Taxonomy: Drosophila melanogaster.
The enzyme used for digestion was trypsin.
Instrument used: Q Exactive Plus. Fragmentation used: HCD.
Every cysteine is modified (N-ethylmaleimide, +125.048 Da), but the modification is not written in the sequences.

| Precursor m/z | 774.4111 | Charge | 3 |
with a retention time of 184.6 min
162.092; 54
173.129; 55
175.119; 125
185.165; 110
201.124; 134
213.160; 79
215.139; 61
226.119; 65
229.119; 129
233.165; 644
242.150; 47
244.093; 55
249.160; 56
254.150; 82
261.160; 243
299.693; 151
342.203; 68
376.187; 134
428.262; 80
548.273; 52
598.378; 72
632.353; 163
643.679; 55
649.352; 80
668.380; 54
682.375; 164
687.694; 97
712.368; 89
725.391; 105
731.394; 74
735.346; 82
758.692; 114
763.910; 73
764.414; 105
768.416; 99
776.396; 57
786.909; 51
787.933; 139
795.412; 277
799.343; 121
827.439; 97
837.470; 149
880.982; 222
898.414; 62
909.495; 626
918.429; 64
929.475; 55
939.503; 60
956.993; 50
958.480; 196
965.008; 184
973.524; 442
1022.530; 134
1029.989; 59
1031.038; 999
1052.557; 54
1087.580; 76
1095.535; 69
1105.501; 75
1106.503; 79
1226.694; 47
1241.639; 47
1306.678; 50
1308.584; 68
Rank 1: FLDQGSVLRPLHYYGFPVGR
Probability: 99%
Calculated monoisotopic mass: 2320.2117 Da; Explained intensity: 76%; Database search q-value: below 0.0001; Residues whose order the peaks leave open: R9-L11, G15-F16, P17-G19
Marked peaks: 175.119 = y1; 185.165 = internal VL-CO; 201.124 = internal LD-CO; 213.160 = internal VL; 229.119 = internal LD; 233.165 = a2; 244.093 = internal DQ; 254.150 = internal PVG; 261.160 = b2; 376.187 = b3; 428.262 = y4; 548.273 = y9²⁺; 632.353 = y6; 649.352 = y17³⁺; 682.375 = b12²⁺; 687.694 = y18³⁺; 725.391 = y19³⁺; 731.394 = y12²⁺; 763.910 = b13²⁺; 764.414 = b13²⁺ M+1; 768.416 = precursor-H2O³⁺; 787.933 = y13²⁺; 795.412 = y7; 837.470 = y14²⁺; 880.982 = y15²⁺; 909.495 = y16²⁺; 958.480 = y8; 965.008 = y17-NH3²⁺; 973.524 = y17²⁺; 1022.530 = y18-NH3²⁺; 1031.038 = y18²⁺; 1087.580 = y19²⁺; 1095.535 = y9; 1226.694 = b11